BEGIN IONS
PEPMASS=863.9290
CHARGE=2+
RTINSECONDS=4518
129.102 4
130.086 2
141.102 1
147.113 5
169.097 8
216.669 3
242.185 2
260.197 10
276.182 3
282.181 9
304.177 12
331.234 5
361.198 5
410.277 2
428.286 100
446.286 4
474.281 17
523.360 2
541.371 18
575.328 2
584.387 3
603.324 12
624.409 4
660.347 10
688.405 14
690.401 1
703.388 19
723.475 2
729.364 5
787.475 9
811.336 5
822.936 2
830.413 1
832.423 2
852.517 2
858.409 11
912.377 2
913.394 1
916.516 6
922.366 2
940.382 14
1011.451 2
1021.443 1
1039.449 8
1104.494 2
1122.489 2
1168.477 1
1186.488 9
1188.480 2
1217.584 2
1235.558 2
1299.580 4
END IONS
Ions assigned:
mz,ion
147.113,y1
260.197,y2
331.234,y3
428.286,y4
541.371,y5
688.405,y6
787.475,y7
916.516,y8
304.177,b2
361.198,b3
474.281,b4
603.324,b5
660.347,b6
811.336,b7
940.382,b8
1039.449,b9
1186.488,b10
1299.580,b11
129.102,y1-H2O
130.086,y1-NH3
242.185,y2-H2O
410.277,y4-H2O
624.409,y6-CH4SO
723.475,y7-CH4SO
852.517,y8-CH4SO
1235.558,y11-H2O
922.366,b8-H2O
1021.443,b9-H2O
1122.489,b10-CH4SO
1168.477,b10-H2O
276.182,a2
446.286,a4
575.328,a5
1011.451,a9
141.102,int(PA-CO)
169.097,int(PA)
282.181,int(IPA)
Possible peptides:
1. RFGLEGC(+47.98)EVM(+15.99)IPALK: fairly high, 90%
Formula: C74H123N19O24S2
Calculated mass: 1725.8430 Da
Precursor error: +0.3 ppm
Organism: Mus musculus

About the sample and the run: Source organism: Mus musculus. The sample: strain: NRAS-mutated mouse melanoma cells; material: cultured melanoma cells; medium: HAM F-12 with 10% fetal bovine serum; extract: anti-ARAF immunoprecipitation, on-bead tryptic digest. Cleaved with trypsin. Acquisition: HCD on Q Exactive HF-X.